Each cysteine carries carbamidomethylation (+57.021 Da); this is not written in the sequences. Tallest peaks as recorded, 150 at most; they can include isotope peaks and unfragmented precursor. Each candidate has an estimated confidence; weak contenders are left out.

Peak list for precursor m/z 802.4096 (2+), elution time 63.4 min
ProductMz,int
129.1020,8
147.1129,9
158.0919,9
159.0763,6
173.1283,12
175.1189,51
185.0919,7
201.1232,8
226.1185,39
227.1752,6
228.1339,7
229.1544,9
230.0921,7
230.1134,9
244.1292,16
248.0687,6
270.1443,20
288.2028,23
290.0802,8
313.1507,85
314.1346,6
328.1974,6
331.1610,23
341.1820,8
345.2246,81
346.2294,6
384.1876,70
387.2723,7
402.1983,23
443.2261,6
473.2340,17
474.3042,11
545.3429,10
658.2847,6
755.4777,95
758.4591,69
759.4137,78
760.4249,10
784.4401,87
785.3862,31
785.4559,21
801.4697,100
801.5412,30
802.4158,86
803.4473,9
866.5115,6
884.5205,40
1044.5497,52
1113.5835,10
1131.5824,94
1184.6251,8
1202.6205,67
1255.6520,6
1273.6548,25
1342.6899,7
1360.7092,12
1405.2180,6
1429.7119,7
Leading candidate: (+43.01)-SLSAASCEPLASVLR
Probability: 99%
Modified residues: carbamylation on the N-terminus; Elemental formula: C66H114N20O24S; Precursor mass error: +0.7 ppm; Explained intensity: 53%; Cleavages seen: 12 of 14; Protein match: Ribonuclease inhibitor (RNH1, P13489); Position in protein: 153-167; Species: Homo sapiens; Observed mass: 1602.805 Da; Order not shown by the fragments: S1-L2, P9-L10
Marked peaks:
  175.12 y1
  288.20 y2
  387.27 y3
  474.30 y4
  545.34 y5
  755.48 y7
  884.52 y8
  1044.55 y9
  1131.58 y10
  1202.62 y11
  1273.65 y12
  244.13 b2
  331.16 b3
  402.20 b4
  473.23 b5
  1429.71 b14
  158.09 y1-NH3
  866.51 y8-H2O
  1255.65 y12-H2O
  1342.69 y13-H2O
  226.12 b2-H2O
  313.15 b3-H2O
  384.19 b4-H2O
  159.08 internal-SA
  173.13 internal-LS-CO
  201.12 internal-LS
  230.11 internal-SAA
  248.07 internal-SC
  290.08 internal-CE

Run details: The sample was obtained from Homo sapiens. Sample details: clinical group: histologically normal; time: adult; material: monocytes; extract: basic reversed-phase peptide fractionation; method: basic reversed-phase fractionation, LTQ Orbitrap Elite; fraction: 25. Method used for fragmentation: HCD.